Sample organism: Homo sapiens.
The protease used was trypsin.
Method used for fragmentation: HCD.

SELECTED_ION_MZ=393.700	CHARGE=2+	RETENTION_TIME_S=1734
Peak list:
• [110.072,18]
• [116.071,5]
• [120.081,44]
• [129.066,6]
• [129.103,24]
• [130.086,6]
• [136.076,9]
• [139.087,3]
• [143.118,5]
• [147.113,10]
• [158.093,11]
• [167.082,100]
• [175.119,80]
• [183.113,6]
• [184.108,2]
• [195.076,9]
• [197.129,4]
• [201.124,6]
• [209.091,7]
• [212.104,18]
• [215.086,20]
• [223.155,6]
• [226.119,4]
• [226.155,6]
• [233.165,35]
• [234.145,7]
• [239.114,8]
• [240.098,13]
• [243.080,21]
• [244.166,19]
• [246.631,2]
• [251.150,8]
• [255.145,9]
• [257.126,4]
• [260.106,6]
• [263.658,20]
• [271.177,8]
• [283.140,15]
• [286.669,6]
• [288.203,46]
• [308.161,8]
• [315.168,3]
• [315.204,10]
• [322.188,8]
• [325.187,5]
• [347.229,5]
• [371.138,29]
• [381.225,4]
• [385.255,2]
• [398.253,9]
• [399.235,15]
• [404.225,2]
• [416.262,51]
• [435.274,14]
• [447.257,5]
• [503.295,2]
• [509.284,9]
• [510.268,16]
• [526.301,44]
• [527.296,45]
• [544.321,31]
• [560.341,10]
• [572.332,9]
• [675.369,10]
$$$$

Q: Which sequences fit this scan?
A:
1. (pyro)-QMQQIR 99%

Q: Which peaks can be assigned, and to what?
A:
mz,ion
175.12,y_1
416.26,y_3
288.20,y_2
527.30,y_4-NH3
544.32,y_4
371.14,b_3
243.08,b_2
215.09,a_2
399.24,y_3-NH3
158.09,y_1-NH3
398.25,y_3-H2O
271.18,y_2-NH3

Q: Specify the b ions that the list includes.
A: b2 and b3.

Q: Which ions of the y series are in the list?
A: y1, y2, y3 and y4.